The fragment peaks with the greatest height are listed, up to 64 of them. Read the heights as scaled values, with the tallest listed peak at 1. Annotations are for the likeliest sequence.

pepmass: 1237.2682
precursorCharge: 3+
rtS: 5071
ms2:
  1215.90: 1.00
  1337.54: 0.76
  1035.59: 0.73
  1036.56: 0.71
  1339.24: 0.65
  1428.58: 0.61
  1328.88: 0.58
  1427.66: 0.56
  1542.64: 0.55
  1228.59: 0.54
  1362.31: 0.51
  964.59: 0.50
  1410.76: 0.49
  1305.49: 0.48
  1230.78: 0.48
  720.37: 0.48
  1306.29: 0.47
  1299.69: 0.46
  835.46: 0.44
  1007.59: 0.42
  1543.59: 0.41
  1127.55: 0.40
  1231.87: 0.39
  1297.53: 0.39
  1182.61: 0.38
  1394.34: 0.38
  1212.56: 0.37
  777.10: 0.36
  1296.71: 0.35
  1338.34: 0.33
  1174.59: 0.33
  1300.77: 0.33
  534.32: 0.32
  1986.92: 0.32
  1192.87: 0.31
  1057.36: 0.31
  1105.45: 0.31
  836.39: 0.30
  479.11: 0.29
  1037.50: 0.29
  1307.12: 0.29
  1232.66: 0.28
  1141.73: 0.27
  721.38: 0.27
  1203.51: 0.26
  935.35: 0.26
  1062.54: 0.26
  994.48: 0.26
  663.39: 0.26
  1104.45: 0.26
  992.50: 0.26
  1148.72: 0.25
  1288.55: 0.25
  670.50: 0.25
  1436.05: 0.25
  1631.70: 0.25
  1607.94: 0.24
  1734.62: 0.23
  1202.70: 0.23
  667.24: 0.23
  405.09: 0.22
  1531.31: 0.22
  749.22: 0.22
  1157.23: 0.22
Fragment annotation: 720.37 y6, 835.46 y7 +D, 964.59 y8 +E, 1127.55 y9 +Y, 1228.59 y10 +T, 1299.69 y11 +A, 1427.66 y12 +Q, 1542.64 y13 +D, 1288.55 y22++, 1337.54 y23++ +P, 1531.31 y26++ +QFL, 1035.59 b8, 1410.76 b11 +PMM[+15.9949], 1230.78 prec-H2O+++, 721.38 y6 isotope, 836.39 y7 isotope, 1300.77 y11 isotope, 1543.59 y13 isotope
Best candidate: KIEFEQFLPMM[+15.9949]QAISNNKDQATYEDFVEGLR at M+2
Assignment confidence: 35%
Competing matches: KIEFEQFLPM[+15.9949]MQAISNNKDQATYEDFVEGLR at M+2 20%; KIEFEQFLPMM[+15.9949]QAISN[+0.9840]NKDQATYEDFVEGLR at M+1 10%; KIEFEQFLPMM[+15.9949]QAISNN[+0.9840]KDQATYEDFVEGLR at M+1 10%

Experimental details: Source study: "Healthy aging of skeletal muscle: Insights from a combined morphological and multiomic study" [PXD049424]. This sample is of Homo sapiens origin. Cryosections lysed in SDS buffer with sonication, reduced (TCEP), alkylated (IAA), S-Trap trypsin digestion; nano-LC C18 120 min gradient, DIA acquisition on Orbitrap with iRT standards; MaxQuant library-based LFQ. The sample: material: skeletal muscle biopsy; clinical group: healthy (no neuromuscular disorder); extract: whole tissue protein lysate, tryptic digest. The protease here was trypsin. Acquired on Orbitrap Fusion Lumos with HCD. Fragment m/z values are accurate only to about 0.5.